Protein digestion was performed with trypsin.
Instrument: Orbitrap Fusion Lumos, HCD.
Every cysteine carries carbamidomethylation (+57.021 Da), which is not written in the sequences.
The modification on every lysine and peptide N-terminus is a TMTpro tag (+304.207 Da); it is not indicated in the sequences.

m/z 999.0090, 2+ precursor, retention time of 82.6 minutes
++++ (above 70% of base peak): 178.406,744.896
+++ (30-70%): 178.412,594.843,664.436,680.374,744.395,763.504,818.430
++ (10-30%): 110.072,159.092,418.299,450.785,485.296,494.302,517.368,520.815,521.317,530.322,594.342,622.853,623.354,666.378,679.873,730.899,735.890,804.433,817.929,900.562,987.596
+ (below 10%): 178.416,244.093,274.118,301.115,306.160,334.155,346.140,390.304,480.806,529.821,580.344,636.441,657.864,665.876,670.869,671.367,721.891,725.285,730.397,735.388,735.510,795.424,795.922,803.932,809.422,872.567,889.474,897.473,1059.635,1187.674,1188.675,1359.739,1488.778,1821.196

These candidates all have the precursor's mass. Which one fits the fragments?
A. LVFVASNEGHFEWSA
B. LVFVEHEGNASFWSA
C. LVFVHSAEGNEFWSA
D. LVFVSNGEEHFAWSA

The answer is C.

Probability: 99%
Fragment assignments:
m/z 110.072: imm H
m/z 159.092: imm W
m/z 301.115: EGN internal
m/z 390.304: a1
m/z 418.299: b1
m/z 517.368: b2
m/z 520.815: b7-H2O^2
m/z 521.317: b7-H2O^2+i
m/z 529.821: b7^2
m/z 530.322: b7^2+i
m/z 594.342: b8^2
m/z 594.843: b8^2+i
m/z 622.853: b9^2
m/z 623.354: b9^2+i
m/z 636.441: a3
m/z 664.436: b3
m/z 670.869: b10-H2O^2
m/z 671.367: b10-NH3^2
m/z 679.873: b10^2
m/z 735.388: b11-H2O^2
m/z 735.510: a4
m/z 744.395: b11^2
m/z 744.896: b11^2+i
m/z 763.504: b4
m/z 809.422: b12-NH3^2
m/z 817.929: b12^2
m/z 872.567: a5
m/z 900.562: b5
m/z 987.596: b6
m/z 1187.674: b8